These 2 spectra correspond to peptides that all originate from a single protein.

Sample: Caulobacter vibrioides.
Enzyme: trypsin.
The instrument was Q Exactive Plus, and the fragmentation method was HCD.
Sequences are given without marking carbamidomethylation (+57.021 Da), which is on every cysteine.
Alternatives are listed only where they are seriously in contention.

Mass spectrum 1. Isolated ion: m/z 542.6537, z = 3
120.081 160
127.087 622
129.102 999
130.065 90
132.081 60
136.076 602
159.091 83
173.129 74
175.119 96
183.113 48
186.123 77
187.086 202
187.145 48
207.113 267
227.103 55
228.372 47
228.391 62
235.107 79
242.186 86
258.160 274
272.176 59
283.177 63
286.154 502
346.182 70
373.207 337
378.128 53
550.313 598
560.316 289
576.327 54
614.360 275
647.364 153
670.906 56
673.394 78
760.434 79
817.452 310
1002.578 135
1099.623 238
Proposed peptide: VWIKPGKGSITINGR (confidence 0.99)
Assigned peaks: 550.313 (y11^2+), 286.154 (b2), 817.452 (y8), 560.316 (y5), 614.360 (y12^2+), 258.160 (a2), 1099.623 (y11), 1002.578 (y10), 175.119 (y1), 242.186 (IK internal), 159.091 (immonium W), 760.434 (y7), 673.394 (y6), 186.123 (GK internal), 346.182 (y3), 283.177 (KPG internal), 670.906 (y13^2+)

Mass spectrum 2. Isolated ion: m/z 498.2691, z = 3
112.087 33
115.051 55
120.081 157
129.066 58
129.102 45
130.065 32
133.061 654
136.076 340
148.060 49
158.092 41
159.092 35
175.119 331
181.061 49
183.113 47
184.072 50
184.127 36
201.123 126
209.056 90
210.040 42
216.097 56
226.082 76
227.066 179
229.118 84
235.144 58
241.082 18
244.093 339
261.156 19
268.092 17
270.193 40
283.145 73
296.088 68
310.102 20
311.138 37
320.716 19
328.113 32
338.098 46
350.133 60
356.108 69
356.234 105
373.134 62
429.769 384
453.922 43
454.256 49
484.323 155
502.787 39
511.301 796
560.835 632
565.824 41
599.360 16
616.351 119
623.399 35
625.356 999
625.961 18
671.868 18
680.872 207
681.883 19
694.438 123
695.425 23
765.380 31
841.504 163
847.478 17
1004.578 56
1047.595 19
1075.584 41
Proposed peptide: DQEVYFARPVLR (confidence 0.99)
Assigned peaks: 625.356 (y10^2+), 511.301 (y8^2+), 560.835 (y9^2+), 429.769 (y7^2+), 136.076 (immonium Y), 244.093 (b2), 175.119 (y1), 680.872 (y11-NH3^2+), 227.066 (b2-NH3), 841.504 (y7-NH3), 120.081 (immonium F), 484.323 (y4), 201.123 (EV-CO internal), 694.438 (y6-NH3), 616.351 (y10-H2O^2+), 356.234 (y6^2+), 229.118 (EV internal), 226.082 (b2-H2O), 283.145 (YF-CO internal), 356.108 (b3-NH3), 373.134 (b3), 216.097 (a2), 158.092 (y1-NH3), 270.193 (y2-H2O), 502.787 (y8-NH3^2+), 311.138 (YF internal), 623.399 (y5-NH3), 112.087 (immonium R-NH3), 320.716 (y5^2+)

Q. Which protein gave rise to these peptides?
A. Small ribosomal subunit protein uS9 (rpsI, B8H554).

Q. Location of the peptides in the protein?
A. VWIKPGKGSITINGR (46-60), DQEVYFARPVLR (61-72).

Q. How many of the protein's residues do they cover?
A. They cover 17% of the protein, 27 of its 157 residues.